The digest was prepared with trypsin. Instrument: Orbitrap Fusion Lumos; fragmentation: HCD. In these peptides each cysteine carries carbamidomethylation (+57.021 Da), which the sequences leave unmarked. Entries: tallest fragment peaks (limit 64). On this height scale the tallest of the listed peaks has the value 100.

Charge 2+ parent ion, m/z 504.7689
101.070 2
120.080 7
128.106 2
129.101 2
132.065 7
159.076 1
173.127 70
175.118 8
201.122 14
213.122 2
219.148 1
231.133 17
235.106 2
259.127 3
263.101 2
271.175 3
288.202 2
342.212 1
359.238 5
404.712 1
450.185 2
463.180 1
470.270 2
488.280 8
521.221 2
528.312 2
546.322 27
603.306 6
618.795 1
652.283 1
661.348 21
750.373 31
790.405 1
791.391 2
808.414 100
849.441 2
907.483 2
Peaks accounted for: 546.32 [y5], 661.35 [y6 +D], 808.41 [y7 +F], 404.71 [y7(2+)], 907.48 [y8 +V], 201.12 [b2 +TV], 791.39 [b7], 129.10 [y1-18], 528.31 [y5-18], 790.41 [y7-18], 173.13 [a2], 235.11 [internal FD-28], 263.10 [internal FD], 120.08 [immonium F]
Peptide call: TVFDTLNAK
Probability correct: 99%
Alternatives: none
Precursor error: -5.5 ppm
Intensity explained: 70%
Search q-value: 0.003
Termini: one end was not made by the enzyme
Residues whose order the peaks leave open: T5-N7, A8-K9